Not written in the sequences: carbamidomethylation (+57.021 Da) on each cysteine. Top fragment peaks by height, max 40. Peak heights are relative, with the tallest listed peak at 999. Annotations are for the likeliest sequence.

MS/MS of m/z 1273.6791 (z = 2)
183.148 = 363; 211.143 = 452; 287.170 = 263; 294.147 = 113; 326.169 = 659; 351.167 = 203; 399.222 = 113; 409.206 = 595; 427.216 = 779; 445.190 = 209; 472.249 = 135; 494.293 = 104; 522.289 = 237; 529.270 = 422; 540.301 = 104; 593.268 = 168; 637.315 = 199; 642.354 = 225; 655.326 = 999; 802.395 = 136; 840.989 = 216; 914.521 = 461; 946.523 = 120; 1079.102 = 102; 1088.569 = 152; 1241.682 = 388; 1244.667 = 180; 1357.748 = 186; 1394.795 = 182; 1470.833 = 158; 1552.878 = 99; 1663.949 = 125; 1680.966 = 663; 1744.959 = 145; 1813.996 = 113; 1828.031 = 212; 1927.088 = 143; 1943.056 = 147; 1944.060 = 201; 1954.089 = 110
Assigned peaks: {"294.147": "y2 +M(ox)K", "351.167": "y3 +G", "593.268": "y6 +GGQ", "1744.959": "y16", "946.523": "y17++ +F", "211.143": "b2 +(+26)-LA", "326.169": "b3 +D", "427.216": "b4 +T", "540.301": "b5 +L", "655.326": "b6 +D", "802.395": "b7 +F", "1394.795": "b12", "1954.089": "b17", "287.170": "y3-CH4SO", "472.249": "y5-CH4SO", "529.270": "y6-CH4SO", "642.354": "y7-CH4SO", "1088.569": "y11-CH4SO", "1244.667": "y12-CH4SO", "1357.748": "y13-CH4SO", "1470.833": "y14-CH4SO", "1680.966": "y16-CH4SO", "1828.031": "y17-CH4SO", "914.521": "y17-CH4SO++", "1943.056": "y18-CH4SO", "409.206": "b4-H2O", "522.289": "b5-H2O", "637.315": "b6-H2O", "183.148": "a2", "399.222": "a4", "1241.682": "parent-CH4SO++", "445.190": "internal-DTLD", "1944.060": "y18-CH4SO iso1"}
Suggested sequence: (+26)-LADTLDFPLLIRPSYVLGGQGM(ox)K (low)
Precursor neutral mass: 2545.344 Da

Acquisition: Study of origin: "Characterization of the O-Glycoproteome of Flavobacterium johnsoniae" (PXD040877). Sample origin: Flavobacterium johnsoniae UW101. Sample details: strain: UW101; material: soluble fraction; extract: SDS-PAGE gel bands, trypsin digest. Proteins were proteolysed with trypsin. The experiment used Orbitrap Fusion Lumos as its mass spectrometer.